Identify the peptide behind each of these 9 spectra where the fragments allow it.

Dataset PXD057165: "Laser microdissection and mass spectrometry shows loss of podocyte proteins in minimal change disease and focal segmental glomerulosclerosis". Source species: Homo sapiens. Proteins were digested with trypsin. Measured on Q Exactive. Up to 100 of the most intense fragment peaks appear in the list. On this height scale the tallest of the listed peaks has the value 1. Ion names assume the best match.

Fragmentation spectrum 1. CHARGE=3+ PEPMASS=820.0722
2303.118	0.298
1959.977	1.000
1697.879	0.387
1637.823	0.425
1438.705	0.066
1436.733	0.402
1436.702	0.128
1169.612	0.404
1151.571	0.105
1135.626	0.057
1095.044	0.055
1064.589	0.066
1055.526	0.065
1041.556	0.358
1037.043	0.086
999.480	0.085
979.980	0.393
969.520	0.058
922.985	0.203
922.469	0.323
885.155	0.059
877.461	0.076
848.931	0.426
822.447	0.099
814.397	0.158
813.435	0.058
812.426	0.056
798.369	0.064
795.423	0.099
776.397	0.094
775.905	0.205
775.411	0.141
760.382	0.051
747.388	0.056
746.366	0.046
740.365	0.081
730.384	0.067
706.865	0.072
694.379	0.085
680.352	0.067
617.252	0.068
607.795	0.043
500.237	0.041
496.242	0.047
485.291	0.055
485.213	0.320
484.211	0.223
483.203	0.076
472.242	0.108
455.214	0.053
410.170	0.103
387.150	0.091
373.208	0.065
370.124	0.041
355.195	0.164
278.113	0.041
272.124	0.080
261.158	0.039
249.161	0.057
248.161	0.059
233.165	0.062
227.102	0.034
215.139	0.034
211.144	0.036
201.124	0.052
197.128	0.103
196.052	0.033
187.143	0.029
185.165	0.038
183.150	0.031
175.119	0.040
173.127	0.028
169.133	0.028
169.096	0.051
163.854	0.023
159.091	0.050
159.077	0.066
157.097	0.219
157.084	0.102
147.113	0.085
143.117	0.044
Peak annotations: 147.11 (y1 +K), 248.16 (y2 +T), 680.35 (y6), 1064.59 (y9 +IEK[+14.0157]), 1135.63 (y10 +A), 1436.73 (y13 +GDE), 775.41 (y14^2 +I), 848.93 (y15^2 +F), 922.47 (y16^2 +F), 979.98 (y17^2 +D), 1151.57 (y20^2 +DDL), 157.10 (b2 +GV), 272.12 (b3 +D), 387.15 (b4 +D), 500.24 (b5 +L), 472.24 (a5), 814.40 (p-NH3^3), 410.17 (internal-DFF)
What it could be: {"GVDDLDFFIGDEAIEK[+14.0157]PTYATK": "70%", "GVDDLDFFIGDEAIE[+14.0157]KPTYATK": "15%", "something unlisted": "15%"}
Protein: Actin-related protein 3 (ACTR3, P61158)

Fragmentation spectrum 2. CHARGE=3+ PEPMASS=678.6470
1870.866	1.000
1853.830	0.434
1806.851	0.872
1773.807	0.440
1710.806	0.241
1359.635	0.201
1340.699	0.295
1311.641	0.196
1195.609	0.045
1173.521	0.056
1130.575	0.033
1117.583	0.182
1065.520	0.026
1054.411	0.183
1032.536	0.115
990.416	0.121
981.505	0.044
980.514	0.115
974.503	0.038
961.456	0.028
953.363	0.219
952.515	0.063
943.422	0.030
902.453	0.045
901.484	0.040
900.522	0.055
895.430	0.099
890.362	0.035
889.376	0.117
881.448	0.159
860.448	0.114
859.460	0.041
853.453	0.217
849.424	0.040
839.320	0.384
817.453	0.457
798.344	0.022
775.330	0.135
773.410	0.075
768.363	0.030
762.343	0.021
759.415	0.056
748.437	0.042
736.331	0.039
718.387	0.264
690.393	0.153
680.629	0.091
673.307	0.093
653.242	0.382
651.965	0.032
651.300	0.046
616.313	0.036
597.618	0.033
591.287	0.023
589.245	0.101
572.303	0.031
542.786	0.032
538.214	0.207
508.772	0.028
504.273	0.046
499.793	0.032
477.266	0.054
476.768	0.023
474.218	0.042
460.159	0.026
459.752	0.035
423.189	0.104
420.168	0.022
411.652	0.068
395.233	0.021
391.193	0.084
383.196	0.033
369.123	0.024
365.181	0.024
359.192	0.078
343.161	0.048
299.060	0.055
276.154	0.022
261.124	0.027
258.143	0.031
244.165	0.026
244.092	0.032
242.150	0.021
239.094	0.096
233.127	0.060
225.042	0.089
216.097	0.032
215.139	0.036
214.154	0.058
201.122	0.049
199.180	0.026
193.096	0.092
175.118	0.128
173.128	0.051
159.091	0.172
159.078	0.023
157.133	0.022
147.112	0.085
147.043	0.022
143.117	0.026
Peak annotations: 147.11 (y1 +K), 276.15 (y2 +E), 423.19 (y3 +M[+15.9949]), 538.21 (y4 +D), 653.24 (y5 +D), 839.32 (y6 +W), 420.17 (y6^2), 953.36 (y7 +N), 1054.41 (y8 +T), 1773.81 (y14), 1870.87 (y15 +P), 261.12 (b2 +YP), 980.51 (b8), 1195.61 (b10 +TN), 258.14 (y2-H2O), 359.19 (y3-CH4SO), 474.22 (y4-CH4SO), 589.25 (y5-CH4SO), 411.65 (y6-NH3^2), 990.42 (y8-CH4SO), 1806.85 (y15-CH4SO), 1853.83 (y15-NH3), 736.33 (b6-H2O), 849.42 (b7-H2O), 233.13 (a2), 591.29 (internal-PIEH[+57.0215]G), 159.09 (Imm-W)
What it could be: {"YPIEH[+57.0215]GIITNWDDM[+15.9949]EK": "35%", "[+57.0215]-YPIEHGIITNWDDM[+15.9949]EK": "35%", "something unlisted": "30%"}

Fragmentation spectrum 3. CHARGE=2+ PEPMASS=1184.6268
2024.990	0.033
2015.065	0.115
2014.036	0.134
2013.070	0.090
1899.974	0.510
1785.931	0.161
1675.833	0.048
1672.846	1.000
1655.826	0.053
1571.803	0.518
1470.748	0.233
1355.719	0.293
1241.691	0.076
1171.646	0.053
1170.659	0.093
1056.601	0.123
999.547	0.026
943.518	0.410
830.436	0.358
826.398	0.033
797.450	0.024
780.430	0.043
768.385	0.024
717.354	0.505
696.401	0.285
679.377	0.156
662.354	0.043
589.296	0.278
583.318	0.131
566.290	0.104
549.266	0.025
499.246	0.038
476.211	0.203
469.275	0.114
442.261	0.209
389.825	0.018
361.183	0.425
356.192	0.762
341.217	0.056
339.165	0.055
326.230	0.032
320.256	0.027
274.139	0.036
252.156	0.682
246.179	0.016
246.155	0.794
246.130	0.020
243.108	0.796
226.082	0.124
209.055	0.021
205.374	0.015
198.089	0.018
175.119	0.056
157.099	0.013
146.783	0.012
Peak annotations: 175.12 (y1 +R), 246.16 (y2 +A), 361.18 (y3 +N[+0.9840]), 476.21 (y4 +D), 589.30 (y5 +I), 717.35 (y6 +Q), 830.44 (y7 +L), 943.52 (y8 +L), 1056.60 (y9 +I), 1170.66 (y10 +N), 1241.69 (y11 +A), 1355.72 (y12 +N), 1470.75 (y13 +D), 1571.80 (y14 +T), 1672.85 (y15 +T), 1785.93 (y16 +L), 1899.97 (y17 +N), 2013.07 (y18 +L), 243.11 (b2 +NQ), 356.19 (b3 +I), 469.28 (b4 +L), 583.32 (b5 +N), 696.40 (b6 +L), 797.45 (b7 +T), 1655.83 (y15-NH3), 226.08 (b2-NH3), 339.17 (b3-NH3), 566.29 (b5-NH3), 679.38 (b6-NH3), 780.43 (b7-NH3), 341.22 (internal-ILN)
What it could be: {"NQILNLTTDNANILLQIDN[+0.9840]AR": "99%"}
PTMs: deamidation on N19 | Chemical formula: C100H170N30O36 | Protein: Keratin, type I cytoskeletal 10 (KRT10, P13645)

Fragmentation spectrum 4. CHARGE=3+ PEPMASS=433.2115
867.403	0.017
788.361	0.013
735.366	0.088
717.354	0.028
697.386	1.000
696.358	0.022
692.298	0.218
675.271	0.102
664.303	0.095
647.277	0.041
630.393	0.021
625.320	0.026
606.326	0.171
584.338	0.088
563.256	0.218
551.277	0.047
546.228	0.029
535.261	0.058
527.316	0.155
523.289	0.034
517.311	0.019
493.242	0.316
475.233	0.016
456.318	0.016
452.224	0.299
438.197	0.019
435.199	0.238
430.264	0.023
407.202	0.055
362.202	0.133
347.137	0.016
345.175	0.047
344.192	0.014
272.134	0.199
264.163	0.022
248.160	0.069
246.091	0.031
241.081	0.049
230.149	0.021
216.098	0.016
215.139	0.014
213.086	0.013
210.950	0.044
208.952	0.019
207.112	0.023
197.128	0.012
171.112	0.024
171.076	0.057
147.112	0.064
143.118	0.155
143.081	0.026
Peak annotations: 147.11 (y1 +K), 248.16 (y2 +T), 362.20 (y3 +N), 493.24 (y4 +M), 606.33 (y5 +L), 735.37 (y6 +E), 272.13 (b2 +RD), 435.20 (b3 +Y), 563.26 (b4 +Q), 692.30 (b5 +E), 230.15 (y2-H2O), 344.19 (y3-H2O), 345.18 (y3-NH3), 475.23 (y4-H2O), 717.35 (y6-H2O), 546.23 (b4-NH3), 675.27 (b5-NH3), 788.36 (b6-NH3), 407.20 (a3), 535.26 (a4), 664.30 (a5), 216.10 (internal-NT), 246.09 (internal-MN), 347.14 (internal-MNT)
What it could be: {"RDYQELMNTK": "99%"}
PTMs: none | Chemical formula: C54H88N16O19S | Protein: Keratin, type II cytoskeletal 1 (KRT1, P04264) | Specificity: one end was not made by the enzyme

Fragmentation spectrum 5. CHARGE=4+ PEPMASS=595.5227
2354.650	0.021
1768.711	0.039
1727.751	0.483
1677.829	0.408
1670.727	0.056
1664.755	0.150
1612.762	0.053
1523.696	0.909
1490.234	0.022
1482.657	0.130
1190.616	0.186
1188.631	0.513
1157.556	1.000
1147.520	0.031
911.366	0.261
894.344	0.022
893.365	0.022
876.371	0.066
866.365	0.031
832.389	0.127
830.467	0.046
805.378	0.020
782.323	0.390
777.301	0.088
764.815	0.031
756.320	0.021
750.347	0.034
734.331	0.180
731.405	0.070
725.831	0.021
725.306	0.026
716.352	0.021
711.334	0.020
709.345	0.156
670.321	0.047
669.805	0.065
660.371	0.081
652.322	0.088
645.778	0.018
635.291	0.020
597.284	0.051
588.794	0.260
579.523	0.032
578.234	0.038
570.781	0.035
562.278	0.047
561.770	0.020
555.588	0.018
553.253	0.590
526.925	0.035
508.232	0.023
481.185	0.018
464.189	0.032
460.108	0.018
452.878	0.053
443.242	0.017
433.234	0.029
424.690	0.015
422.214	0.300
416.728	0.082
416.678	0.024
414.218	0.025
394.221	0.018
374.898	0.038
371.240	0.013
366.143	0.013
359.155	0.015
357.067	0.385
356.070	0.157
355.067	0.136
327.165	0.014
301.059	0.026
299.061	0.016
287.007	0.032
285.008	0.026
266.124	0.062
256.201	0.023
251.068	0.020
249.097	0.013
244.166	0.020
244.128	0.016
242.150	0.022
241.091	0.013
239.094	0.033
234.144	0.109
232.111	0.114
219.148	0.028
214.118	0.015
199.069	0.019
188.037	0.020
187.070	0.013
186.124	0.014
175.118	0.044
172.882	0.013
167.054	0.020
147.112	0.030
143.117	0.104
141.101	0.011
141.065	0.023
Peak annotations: 147.11 (y1 +K), 234.14 (y2 +S), 433.23 (y4 +AQ), 562.28 (y5 +E), 734.33 (y7 +GD), 1482.66 (y13), 1670.73 (y15 +MG), 1727.75 (y16 +G), 266.12 (b2 +HQ), 422.21 (b4 +GV), 553.25 (b5 +M), 652.32 (b6 +V), 709.35 (b7 +G), 359.16 (y7-NH3^2), 249.10 (b2-NH3), 635.29 (b6-NH3), 394.22 (a4)
What it could be: {"HQGVMVGMGQK[+27.9949]DSYVGDEAQSK": "70%", "HQGVMVGMGQKDS[+27.9949]YVGDEAQSK": "5%", "something unlisted": "25%"}

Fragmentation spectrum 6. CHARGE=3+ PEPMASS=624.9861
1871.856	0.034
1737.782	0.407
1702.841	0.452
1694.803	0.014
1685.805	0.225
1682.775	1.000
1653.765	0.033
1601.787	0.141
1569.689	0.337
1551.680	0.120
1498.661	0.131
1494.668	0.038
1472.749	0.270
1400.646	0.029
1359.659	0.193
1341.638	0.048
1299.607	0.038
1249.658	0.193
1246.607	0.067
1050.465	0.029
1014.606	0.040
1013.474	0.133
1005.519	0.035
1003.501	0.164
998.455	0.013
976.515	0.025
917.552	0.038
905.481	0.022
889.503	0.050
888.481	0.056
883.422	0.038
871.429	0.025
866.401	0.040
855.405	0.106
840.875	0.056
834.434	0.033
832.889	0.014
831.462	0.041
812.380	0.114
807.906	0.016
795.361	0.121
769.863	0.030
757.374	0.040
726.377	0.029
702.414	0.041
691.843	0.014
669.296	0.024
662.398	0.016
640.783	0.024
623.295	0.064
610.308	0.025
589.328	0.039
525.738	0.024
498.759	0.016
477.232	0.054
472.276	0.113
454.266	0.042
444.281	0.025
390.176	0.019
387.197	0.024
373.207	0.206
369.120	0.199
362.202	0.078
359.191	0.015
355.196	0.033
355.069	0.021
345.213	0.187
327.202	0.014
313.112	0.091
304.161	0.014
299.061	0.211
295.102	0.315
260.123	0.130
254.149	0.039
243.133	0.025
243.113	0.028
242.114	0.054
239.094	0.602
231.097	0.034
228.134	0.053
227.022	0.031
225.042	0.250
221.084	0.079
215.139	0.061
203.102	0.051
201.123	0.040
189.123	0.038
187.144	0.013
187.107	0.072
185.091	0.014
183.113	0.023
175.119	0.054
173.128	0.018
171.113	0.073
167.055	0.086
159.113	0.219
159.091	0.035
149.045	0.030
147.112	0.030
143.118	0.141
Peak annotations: none
What it could be: unassigned

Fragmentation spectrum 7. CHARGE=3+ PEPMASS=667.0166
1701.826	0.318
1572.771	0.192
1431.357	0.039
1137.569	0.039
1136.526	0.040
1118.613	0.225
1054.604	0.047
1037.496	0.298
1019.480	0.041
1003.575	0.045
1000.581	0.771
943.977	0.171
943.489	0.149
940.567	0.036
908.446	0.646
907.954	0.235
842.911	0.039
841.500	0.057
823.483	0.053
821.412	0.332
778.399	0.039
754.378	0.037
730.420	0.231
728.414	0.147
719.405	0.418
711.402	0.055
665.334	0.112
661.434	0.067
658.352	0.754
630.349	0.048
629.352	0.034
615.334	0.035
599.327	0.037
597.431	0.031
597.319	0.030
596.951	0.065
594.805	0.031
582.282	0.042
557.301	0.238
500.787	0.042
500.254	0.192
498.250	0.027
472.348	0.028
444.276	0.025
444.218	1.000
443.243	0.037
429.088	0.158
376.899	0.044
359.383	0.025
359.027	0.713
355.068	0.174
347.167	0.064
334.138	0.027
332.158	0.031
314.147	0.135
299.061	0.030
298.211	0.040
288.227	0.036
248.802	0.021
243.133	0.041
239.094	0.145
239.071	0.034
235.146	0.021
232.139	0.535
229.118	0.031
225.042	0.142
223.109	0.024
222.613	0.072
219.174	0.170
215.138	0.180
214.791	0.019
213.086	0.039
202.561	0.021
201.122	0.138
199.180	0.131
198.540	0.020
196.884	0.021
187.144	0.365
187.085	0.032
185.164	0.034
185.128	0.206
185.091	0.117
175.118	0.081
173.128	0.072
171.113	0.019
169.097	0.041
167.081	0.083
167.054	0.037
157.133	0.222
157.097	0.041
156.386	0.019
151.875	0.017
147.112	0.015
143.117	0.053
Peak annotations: 175.12 (y1 +R), 232.14 (y2 +G), 347.17 (y3 +D), 444.22 (y4 +P), 222.61 (y4^2), 557.30 (y5 +L), 658.35 (y6 +T), 821.41 (y7 +Y), 908.45 (y8 +S), 1572.77 (y14), 1701.83 (y15 +E), 907.95 (y16^2 +L), 185.13 (b2 +LA), 298.21 (b3 +L), 629.35 (b6 +ETT), 728.41 (b7 +V), 841.50 (b8 +L), 940.57 (b9 +V), 842.91 (y15-NH3^2), 823.48 (b8-H2O), 157.13 (a2), 173.13 (internal-TV-CO), 185.09 (internal-PD-CO), 187.14 (internal-TL-CO), 201.12 (internal-TV), 213.09 (internal-PD), 215.14 (internal-TL), 243.13 (internal-LE)
What it could be: {"LALETTVLVESYTLPDGR and a sodium ion in place of a proton (+21.982 Da), position not fixed by the fragments": "90%"}
Protein: Actin-related protein 2 (ACTR2, P61160)

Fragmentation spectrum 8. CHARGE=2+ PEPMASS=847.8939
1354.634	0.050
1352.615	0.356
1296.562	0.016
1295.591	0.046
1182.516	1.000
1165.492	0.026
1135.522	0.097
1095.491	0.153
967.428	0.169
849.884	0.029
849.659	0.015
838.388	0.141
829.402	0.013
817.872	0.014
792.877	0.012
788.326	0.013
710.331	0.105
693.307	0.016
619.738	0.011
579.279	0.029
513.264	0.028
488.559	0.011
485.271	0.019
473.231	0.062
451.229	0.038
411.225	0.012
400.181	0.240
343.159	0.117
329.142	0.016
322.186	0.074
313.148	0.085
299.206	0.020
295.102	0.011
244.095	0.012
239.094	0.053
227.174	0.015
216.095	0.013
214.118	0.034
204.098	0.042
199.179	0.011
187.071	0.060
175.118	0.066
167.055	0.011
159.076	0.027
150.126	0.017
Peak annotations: 175.12 (y1 +R), 322.19 (y2 +F), 451.23 (y3 +E), 579.28 (y4 +Q), 710.33 (y5 +M), 838.39 (y6 +Q), 967.43 (y7 +E), 1095.49 (y8 +Q), 1182.52 (y9 +S), 1295.59 (y10 +I), 1352.62 (y11 +G), 187.07 (b2 +DA), 343.16 (b3 +K[+27.9949]), 400.18 (b4 +G), 513.26 (b5 +I), 693.31 (y5-NH3), 1165.49 (y9-NH3), 159.08 (a2), 485.27 (a5), 214.12 (internal-K[+27.9949]G), 216.10 (internal-SQ)
What it could be: {"DAK[+27.9949]GISQEQMQEFR": "90%"}
PTMs: formylation on K3 | Chemical formula: C70H111N21O26S | Protein: Alpha-actinin-4 (ACTN4, O43707)

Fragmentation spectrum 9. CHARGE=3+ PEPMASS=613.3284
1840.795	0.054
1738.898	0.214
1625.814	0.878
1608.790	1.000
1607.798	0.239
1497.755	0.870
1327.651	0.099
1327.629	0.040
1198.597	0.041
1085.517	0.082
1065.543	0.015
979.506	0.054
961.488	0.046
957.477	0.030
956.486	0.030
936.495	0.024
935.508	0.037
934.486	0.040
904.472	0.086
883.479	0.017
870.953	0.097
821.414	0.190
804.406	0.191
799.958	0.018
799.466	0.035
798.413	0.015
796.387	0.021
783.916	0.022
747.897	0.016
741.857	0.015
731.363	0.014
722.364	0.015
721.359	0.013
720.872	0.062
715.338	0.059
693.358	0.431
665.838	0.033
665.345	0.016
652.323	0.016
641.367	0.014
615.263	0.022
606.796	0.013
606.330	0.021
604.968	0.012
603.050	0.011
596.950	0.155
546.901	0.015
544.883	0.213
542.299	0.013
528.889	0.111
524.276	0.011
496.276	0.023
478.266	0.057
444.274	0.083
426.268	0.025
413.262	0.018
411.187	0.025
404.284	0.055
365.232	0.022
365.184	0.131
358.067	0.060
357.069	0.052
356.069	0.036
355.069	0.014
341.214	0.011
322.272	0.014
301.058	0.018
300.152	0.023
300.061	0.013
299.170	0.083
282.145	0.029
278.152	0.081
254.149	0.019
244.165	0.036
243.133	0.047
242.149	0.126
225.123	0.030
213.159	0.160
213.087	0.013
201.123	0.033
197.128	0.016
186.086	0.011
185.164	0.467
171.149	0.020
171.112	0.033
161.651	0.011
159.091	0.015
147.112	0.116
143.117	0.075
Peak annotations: 147.11 (y1 +K), 278.15 (y2 +M), 365.18 (y3 +S), 478.27 (y4 +L), 606.33 (y5 +Q), 693.36 (y6 +S), 821.41 (y7 +Q), 1085.52 (y9 +E[+21.9819]L), 1198.60 (y10 +I), 1327.65 (y11 +E), 720.87 (y12^2 +L), 1497.76 (y13 +G), 1625.81 (y14 +Q), 1738.90 (y15 +L), 213.16 (b2 +VL), 341.21 (b3 +Q), 904.47 (b8), 1607.80 (y14-H2O), 1608.79 (y14-NH3), 185.16 (a2), 143.12 (internal-GL-CO), 171.11 (internal-GL), 186.09 (internal-QG), 201.12 (internal-LS), 225.12 (internal-LE-H2O), 242.15 (internal-LQ), 243.13 (internal-LE), 282.15 (internal-GLE-H2O), 299.17 (internal-LQG), 300.15 (internal-GLE)
What it could be: {"VLQGLEIELQSQLSMK with a sodium ion in place of a proton (+21.982 Da); the site is not settled": "90%"}
Protein: Keratin, type I cytoskeletal 16 (KRT16, P08779)